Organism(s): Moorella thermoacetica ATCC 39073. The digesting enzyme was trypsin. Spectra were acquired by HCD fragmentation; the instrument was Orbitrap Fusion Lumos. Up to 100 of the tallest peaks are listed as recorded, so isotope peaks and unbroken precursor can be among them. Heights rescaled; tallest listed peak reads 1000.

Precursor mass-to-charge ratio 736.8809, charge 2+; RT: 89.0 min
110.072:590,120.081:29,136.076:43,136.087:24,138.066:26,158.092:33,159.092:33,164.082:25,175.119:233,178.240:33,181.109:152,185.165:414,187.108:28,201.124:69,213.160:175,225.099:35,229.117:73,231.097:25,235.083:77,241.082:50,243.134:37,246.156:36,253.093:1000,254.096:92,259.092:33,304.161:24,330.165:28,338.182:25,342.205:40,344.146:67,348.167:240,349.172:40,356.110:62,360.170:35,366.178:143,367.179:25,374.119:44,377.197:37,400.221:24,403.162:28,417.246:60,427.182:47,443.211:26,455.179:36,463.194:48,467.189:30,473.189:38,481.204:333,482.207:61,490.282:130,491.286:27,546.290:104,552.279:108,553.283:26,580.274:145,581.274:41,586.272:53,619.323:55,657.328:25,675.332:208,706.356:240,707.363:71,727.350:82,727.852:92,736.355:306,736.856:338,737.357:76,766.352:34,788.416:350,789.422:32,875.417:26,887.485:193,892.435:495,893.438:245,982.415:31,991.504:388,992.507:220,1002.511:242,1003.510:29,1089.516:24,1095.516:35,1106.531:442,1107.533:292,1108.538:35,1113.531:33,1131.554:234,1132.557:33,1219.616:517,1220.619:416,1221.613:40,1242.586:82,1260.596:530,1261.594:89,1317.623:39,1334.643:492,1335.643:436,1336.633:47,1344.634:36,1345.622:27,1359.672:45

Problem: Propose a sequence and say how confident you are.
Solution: LVEEDVLEEIER
Estimated probability: 0.99

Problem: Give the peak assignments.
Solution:
m/z 158.09: y1-17
m/z 175.12: y1
m/z 185.17: a2
m/z 213.16: b2
m/z 304.16: y2
m/z 342.21: b3
m/z 344.15: EDV internal
m/z 356.11: EED-18 internal
m/z 374.12: EED internal
m/z 400.22: y3-17
m/z 417.25: y3
m/z 473.19: VEED internal
m/z 546.29: y4
m/z 586.27: b5
m/z 657.33: y5-18
m/z 675.33: y5
m/z 788.42: y6
m/z 789.42: y6 isotope
m/z 887.49: y7
m/z 1002.51: y8
m/z 1003.51: y8 isotope
m/z 1131.55: y9
m/z 1132.56: y9 isotope
m/z 1242.59: y10-18
m/z 1260.60: y10
m/z 1261.59: y10 isotope
m/z 1359.67: y11
Probable co-eluting peptide: HDIDVWSELMAR [z=2] - y2 246.16, b2 253.09, b3 366.18, y3 377.20, b4 481.20, y4 490.28, b5 580.27, y5 619.32, y6 706.36, b6 766.35, y7 892.44, y8 991.50, b9 1095.52, y9 1106.53, y10 1219.62, y11 1334.64